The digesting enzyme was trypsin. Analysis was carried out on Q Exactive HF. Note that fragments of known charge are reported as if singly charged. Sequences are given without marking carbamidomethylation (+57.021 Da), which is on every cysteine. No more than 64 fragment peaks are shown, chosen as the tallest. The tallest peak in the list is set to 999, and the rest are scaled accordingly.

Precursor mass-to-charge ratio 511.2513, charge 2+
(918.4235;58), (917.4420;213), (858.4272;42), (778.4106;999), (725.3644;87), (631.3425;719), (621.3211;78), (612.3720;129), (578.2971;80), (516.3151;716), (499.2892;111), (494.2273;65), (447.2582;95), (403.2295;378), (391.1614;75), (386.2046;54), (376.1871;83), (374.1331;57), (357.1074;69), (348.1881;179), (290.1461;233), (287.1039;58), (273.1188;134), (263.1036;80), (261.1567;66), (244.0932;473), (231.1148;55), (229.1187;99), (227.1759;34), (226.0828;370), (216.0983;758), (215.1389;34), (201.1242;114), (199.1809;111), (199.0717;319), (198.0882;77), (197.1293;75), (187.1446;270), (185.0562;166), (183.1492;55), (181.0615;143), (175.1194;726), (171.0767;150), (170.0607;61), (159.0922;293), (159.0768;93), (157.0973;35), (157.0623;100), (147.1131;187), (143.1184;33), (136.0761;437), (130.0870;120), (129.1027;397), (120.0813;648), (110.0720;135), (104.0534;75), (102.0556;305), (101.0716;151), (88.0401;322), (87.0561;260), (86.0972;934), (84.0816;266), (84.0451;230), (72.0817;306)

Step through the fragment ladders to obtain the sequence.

Precursor m/z = 511.2513, charge = 2+, neutral mass = 1020.488 Da.

y ions, from the C-terminus, starting at water plus a proton (19.018):
y1 175.1194: +156.1016 = R
y2 290.1461: +115.0267 = D
y3 403.2295: +113.0834 = L/I
y4 516.3151: +113.0856 = L/I
y5 631.3425: +115.0274 = D
y6 778.4106: +147.0681 = F
Whole peptide (MH+) minus the last y ion: 243.08 = a gap consistent with D + Q, or E + N, or G + W

Here is the b series, read from the N-terminus and starting from a proton (1.007):
b2 244.0932: +243.0859 = a gap consistent with D + Q, or E + N, or G + W
b3 391.1614: +147.0682 = F

These steps get as far as <243.0859>FDLLDR, leaving the gaps open. Mass does not tell L from I, so L stands for either.

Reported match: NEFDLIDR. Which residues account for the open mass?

243.0859: NE, 243.086 by calculation
Peptide mass: 1020.488 Da (calculated).

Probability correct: 99%
Annotated peaks: imm(E-H2O) = 84.0451; imm(L/I) = 86.0972; a1 = 87.0561; imm(D) = 88.0401; imm(E) = 102.0556; imm(F) = 120.0813; y1 = 175.1194; int(LI-CO) = 199.1809; int(DL-CO) = 201.1242; a2 = 216.0983; b2-H2O = 226.0828; int(LI) = 227.1759; int(DL) = 229.1187; b2 = 244.0932; int(FD) = 263.1036; y2-NH3 = 273.1188; y2 = 290.1461; b3-NH3 = 374.1331; int(FDL) = 376.1871; y3-NH3 = 386.2046; b3 = 391.1614; y3 = 403.2295; y4-NH3 = 499.2892; y4 = 516.3151; y5 = 631.3425; y6 = 778.4106